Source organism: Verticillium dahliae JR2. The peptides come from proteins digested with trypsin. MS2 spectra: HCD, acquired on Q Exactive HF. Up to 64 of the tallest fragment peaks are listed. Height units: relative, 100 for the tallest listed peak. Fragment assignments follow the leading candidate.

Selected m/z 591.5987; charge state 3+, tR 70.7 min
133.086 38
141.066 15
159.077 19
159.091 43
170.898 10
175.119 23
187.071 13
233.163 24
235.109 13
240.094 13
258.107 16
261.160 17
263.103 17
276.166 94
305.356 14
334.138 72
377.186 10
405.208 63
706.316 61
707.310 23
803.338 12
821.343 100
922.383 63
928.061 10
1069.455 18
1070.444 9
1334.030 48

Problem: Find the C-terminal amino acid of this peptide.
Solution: R (arginine).

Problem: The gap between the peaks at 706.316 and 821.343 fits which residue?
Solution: The gap equals 115.027 and corresponds to aspartate (D), which has a residue mass of 115.027.

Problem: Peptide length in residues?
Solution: It contains 14 residues.

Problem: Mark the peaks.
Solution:
* 175.119 = y_1+ +R
* 276.166 = y_2+ +T
* 405.208 = y_3+ +E
* 706.316 = y_5+ +DW
* 821.343 = y_6+ +D
* 922.383 = y_7+ +T
* 1069.455 = y_8+ +F
* 187.071 = b_2+ +AD
* 334.138 = b_3+ +F
* 159.077 = a_2+
* 233.163 = int(FL-CO)
* 235.109 = int(DF-CO)
* 258.107 = int(EQ)
* 261.160 = int(FL)
* 263.103 = int(DF)
* 159.091 = W immonium

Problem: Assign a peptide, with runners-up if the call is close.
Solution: {"ADFLEQFTDDWETR": "very high"}

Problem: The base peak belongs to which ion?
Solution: The ion y_6+ gives the peak at m/z 821.343; it corresponds to the last 6 residues (DDWETR), charge 1+.